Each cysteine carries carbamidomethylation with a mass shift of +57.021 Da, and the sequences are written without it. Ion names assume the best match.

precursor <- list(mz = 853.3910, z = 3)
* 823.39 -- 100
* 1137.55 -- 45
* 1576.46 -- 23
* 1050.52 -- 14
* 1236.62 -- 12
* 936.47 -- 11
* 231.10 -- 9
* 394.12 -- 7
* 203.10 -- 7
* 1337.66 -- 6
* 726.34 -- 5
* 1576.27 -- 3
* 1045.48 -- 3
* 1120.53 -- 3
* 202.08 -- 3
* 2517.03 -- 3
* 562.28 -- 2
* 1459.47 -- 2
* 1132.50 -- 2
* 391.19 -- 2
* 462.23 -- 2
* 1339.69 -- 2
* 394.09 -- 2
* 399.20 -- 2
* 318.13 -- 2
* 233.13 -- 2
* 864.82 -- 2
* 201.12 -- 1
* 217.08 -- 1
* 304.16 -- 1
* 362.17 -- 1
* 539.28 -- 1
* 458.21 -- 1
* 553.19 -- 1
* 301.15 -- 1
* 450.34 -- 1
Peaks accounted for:
304.16,y2
391.19,y3
462.23,y4
726.34,y6
823.39,y7
936.47,y8
1050.52,y9
1137.55,y10
1236.62,y11
1337.66,y12
231.10,b2
318.13,b3
1120.53,y10-NH3
203.10,a2
201.12,internal TV
202.08,internal SN
217.08,internal ES
301.15,internal VSN
362.17,internal PYT
Best candidate: TESEGSANACTLTVSNLPYTASER [secure, 99%]
Elemental formula: C104H168N30O43S; Theoretical neutral mass: 2557.1602 Da; Matched intensity: 79%; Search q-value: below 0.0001; Precursor neutral mass: 2557.151 Da

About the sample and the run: The sample was taken from Schistosoma mansoni. Recorded for this sample: material: esophageal fragment of adult worm; time: adult, 45 days after mouse infection. Enzymatic digestion was performed using trypsin. The instrument in this experiment was Q Exactive HF.